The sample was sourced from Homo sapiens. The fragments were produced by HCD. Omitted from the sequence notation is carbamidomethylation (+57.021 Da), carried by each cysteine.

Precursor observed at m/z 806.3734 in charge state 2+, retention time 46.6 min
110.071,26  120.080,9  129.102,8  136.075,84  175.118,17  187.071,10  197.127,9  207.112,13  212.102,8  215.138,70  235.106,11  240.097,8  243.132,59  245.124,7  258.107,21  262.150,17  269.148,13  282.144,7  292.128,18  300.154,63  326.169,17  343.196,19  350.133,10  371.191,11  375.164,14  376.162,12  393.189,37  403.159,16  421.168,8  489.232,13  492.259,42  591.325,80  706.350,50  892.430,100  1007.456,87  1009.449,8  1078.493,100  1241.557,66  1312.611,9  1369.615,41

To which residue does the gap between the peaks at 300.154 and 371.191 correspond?
Observed difference: 71.037. Matching residue: alanine (A). Residue mass: 71.037.

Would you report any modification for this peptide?
No reportable modification.

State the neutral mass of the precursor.
1610.732 Da, from (m/z − 1.00728) × 2.

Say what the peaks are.
- 892.430: y7+
- 1078.493: y9+
- 1007.456: y8+
- 136.075: imm(Y)
- 591.325: y5+
- 215.138: a2+
- 1241.557: y10+
- 300.154: b3+
- 243.132: b2+
- 706.350: y6+
- 492.259: y4+
- 1369.615: y12+
- 393.189: y3+
- 258.107: int(EGA)
- 343.196: a4+
- 292.128: int(GAY)
- 175.118: y1+
- 262.150: y2+
- 207.112: int(AY-CO)
- 376.162: y3-NH3+
- 371.191: b4+
- 235.106: int(AY)
- 187.071: int(EG)
- 350.133: int(YAD)
- 421.168: int(EGAY)
- 240.097: int(EGA-H2O)
- 282.144: b3-H2O+
- 245.124: y2-NH3+

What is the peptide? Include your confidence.
LEGAYADWDVVMSR [0.99]

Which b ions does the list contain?
b2, b3 and b4.

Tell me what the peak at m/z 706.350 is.
m/z 706.350 represents y6+, namely the last 6 residues (DVVMSR), charge 1+.